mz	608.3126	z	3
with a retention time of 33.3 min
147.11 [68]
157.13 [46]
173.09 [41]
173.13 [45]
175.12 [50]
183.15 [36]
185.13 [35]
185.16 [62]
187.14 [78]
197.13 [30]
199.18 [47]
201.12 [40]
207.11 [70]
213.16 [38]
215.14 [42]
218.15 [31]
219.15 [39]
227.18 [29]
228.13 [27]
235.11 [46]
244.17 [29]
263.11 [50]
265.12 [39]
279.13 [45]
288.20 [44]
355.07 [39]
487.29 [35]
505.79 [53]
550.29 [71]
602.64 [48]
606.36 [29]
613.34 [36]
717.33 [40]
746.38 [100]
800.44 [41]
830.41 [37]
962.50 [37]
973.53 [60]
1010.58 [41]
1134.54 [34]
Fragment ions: y1 = 147.11, y2-NH3 = 201.12, y2 = 218.15, y10²⁺ = 505.79, precursor-NH3³⁺ = 602.64, y6 = 606.36, y8 = 800.44, y10 = 1010.58
Rank 1: QAHYSPEPLGHFGLAAK 0.90
Modified residues: none; Theoretical neutral mass: 1821.9162 Da; Precursor error: -0.1 ppm; Bonds covered: 5 of 16; Neutral mass: 1821.916 Da

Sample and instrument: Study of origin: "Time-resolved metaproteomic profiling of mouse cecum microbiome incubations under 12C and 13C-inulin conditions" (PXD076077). Mouse cecal microbial communities were incubated anaerobically in diluted medium with inulin, either unlabeled or uniformly 13C-labeled, to trace substrate assimilation into proteins by proteomic stable isotope probing. Samples were taken over a 24-hour time course (0–24 h) with biological replicates and analysed by label-free metaproteomics. The peptides result from digestion with trypsin. Mass spectrometer Orbitrap Fusion, fragmentation HCD.